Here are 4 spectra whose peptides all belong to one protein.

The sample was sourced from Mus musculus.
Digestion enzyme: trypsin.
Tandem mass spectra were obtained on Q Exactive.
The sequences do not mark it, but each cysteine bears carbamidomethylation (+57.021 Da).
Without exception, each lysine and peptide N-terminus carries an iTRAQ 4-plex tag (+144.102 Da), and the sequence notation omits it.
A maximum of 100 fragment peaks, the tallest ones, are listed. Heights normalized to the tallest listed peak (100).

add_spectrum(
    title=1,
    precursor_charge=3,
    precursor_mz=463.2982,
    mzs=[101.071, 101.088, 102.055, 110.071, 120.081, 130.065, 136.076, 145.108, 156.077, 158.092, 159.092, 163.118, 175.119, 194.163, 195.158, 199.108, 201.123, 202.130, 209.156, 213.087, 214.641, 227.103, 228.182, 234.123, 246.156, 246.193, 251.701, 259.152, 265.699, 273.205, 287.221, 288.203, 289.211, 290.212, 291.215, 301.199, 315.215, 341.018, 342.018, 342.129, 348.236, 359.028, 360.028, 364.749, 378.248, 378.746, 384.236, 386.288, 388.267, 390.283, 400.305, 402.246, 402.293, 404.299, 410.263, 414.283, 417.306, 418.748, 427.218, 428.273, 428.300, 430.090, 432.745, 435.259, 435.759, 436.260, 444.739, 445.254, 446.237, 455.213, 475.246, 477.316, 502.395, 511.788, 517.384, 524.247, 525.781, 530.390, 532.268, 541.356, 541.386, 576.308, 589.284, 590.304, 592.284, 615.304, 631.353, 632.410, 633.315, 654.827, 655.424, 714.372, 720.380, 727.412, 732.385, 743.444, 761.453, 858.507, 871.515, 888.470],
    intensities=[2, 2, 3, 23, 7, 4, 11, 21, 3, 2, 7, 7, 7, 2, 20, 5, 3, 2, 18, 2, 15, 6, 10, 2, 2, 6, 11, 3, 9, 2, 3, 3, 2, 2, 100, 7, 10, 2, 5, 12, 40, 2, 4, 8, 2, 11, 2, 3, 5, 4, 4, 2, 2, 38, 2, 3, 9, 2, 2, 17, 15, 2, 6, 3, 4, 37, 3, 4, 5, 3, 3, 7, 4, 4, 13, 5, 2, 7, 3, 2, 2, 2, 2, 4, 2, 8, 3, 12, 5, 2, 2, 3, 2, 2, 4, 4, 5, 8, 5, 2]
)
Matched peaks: y1 291.215, y2 404.299, y3 517.384, y4 632.410, y5 761.453, y6 858.507, b1 417.306, b1^2+ 209.156, b2 530.390, b2^2+ 265.699, b4^2+ 378.746, b5 871.515, b5^2+ 436.260, y1-H2O 273.205, y2-H2O 386.288, y5-H2O 743.444, a2 502.395, internal PED 342.129, internal IPED 455.213, Imm-E 102.055, cleaved tag 145.108
Putative peptide: KIPEDILK
Chance of being right: 99%
Not ruled out: none close

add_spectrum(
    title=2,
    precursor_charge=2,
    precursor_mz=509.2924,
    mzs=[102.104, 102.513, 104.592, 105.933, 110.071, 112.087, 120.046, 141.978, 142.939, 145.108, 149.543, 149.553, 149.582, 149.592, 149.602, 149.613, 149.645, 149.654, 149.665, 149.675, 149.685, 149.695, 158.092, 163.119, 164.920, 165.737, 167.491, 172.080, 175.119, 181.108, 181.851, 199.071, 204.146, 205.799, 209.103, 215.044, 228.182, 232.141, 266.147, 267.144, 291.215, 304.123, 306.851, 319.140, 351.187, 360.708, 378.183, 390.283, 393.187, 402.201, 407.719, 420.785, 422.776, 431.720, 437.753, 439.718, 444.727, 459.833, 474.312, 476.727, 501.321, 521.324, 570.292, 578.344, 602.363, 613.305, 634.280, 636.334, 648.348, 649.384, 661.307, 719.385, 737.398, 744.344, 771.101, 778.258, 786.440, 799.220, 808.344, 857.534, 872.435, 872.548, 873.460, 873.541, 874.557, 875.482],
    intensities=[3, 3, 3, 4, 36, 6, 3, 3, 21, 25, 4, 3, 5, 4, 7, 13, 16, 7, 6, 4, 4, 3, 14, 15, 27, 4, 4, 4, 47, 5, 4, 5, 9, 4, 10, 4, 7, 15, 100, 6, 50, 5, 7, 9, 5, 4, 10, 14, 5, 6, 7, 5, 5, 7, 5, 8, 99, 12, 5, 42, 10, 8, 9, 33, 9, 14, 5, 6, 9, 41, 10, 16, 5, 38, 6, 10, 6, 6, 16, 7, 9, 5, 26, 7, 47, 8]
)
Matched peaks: y1 291.215, y2 390.283, y3 521.324, y4 578.344, y5 649.384, y6 786.440, b1 232.141, b2-H2O 351.187, a1 204.146, Imm-H 110.071, cleaved tag 145.108
Putative peptide: SHAGMVK
Chance of being right: 99%
Not ruled out: none close

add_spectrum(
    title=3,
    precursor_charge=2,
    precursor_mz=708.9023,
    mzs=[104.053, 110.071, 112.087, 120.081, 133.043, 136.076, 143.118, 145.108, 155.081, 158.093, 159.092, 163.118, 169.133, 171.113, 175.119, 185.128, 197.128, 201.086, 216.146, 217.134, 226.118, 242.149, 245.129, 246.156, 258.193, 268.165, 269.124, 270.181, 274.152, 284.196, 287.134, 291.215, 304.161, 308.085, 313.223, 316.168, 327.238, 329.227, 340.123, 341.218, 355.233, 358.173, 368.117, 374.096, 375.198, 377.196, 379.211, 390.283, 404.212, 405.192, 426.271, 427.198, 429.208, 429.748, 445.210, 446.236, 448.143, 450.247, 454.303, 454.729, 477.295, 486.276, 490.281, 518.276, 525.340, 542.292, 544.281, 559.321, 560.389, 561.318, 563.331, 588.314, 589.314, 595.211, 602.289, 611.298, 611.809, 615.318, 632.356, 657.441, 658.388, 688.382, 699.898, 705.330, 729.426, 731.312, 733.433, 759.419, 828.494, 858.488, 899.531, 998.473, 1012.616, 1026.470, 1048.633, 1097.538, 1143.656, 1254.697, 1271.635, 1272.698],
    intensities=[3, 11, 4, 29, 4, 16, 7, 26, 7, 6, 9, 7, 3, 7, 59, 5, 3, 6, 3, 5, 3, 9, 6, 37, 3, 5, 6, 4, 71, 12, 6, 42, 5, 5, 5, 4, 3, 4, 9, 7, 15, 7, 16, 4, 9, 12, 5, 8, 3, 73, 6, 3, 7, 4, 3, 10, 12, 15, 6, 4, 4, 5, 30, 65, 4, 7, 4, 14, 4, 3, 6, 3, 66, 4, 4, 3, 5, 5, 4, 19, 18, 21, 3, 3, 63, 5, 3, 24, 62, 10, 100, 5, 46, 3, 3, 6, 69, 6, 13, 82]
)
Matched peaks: y1 175.119, y2 304.161, y3 375.198, y4 446.236, y5 559.321, y6 658.388, y7 729.426, y8 828.494, y9 899.531, y10 1012.616, y11 1143.656, b1 274.152, b2 405.192, b3 518.276, b4 589.314, b5 688.382, b6 759.419, b7 858.488, y1-NH3 158.093, y2-NH3 287.134, y3-NH3 358.173, y4-NH3 429.208, y5-NH3 542.292, y11-H2O^2+ 563.331, a1 246.156, a2 377.196, a3 490.281, a4 561.318, precursor-H2O^2+ 699.898, internal AV-CO 143.118, internal AV 171.113, internal LA 185.128, internal AE 201.086, internal AVA 242.149, internal VAV 270.181, internal LAV 284.196, internal MLA 316.168, internal AVAV 341.218, internal LAVA 355.233, Imm-M 104.053, Imm-R-NH3 112.087, cleaved tag 145.108
Putative peptide: EMLAVAVLAAER
Chance of being right: 99%
Not ruled out: none close

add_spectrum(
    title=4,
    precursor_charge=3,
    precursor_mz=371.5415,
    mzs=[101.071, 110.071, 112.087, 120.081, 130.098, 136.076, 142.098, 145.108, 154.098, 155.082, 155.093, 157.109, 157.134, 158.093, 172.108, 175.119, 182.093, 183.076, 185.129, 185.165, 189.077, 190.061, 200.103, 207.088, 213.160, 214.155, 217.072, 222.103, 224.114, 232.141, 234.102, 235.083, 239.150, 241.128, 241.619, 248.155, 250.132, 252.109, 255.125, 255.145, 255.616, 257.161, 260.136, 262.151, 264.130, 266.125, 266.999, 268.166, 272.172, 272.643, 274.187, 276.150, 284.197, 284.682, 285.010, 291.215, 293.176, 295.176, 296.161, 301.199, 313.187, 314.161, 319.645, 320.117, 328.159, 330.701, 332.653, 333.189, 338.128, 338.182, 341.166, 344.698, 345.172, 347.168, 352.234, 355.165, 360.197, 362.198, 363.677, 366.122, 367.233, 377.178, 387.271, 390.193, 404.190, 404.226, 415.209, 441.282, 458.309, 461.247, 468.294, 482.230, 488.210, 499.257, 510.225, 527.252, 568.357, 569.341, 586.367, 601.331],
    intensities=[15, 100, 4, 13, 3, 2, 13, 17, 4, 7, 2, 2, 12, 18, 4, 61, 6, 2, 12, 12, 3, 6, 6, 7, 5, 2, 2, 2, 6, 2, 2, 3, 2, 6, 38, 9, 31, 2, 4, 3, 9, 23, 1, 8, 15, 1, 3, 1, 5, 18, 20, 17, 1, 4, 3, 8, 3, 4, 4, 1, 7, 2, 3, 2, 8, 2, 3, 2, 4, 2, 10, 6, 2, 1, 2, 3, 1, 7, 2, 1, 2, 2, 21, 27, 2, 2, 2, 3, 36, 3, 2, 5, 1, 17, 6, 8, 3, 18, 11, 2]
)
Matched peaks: y1 175.119, y2 274.187, y3 387.271, y4 458.309, y5 586.367, b1 276.150, b2 390.193, b3 527.252, b3^2+ 264.130, b4^2+ 328.159, b5^2+ 363.677, y1-H2O 157.109, y1-NH3 158.093, y2-NH3 257.161, y4-NH3 441.282, y5-NH3 569.341, b3-NH3 510.225, b3-H2O^2+ 255.125, b3-NH3^2+ 255.616, b4-NH3^2+ 319.645, b5-NH3^2+ 355.165, a1 248.155, a2 362.198, a3 499.257, internal AL-CO 157.134, internal QA-CO 172.108, internal AL 185.129, internal LV-CO 185.165, internal QA 200.103, internal LV 213.160, internal NH-CO 224.114, internal NH 252.109, internal HQ 266.125, internal ALV 284.197, internal QAL 313.187, Imm-Q 101.071, Imm-H 110.071, Imm-R-NH3 112.087, cleaved tag 145.108
Putative peptide: MNHQALVR
Chance of being right: 99%
Not ruled out: none close

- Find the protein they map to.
  Golgi-resident adenosine 3',5'-bisphosphate 3'-phosphatase (Bpnt2, Q80V26).

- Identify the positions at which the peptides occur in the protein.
  EMLAVAVLAAER (63-74), KIPEDILK (147-154), SHAGMVK (242-248), MNHQALVR (339-346).

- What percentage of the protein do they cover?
  Coverage: 35 of 356 residues, 10%.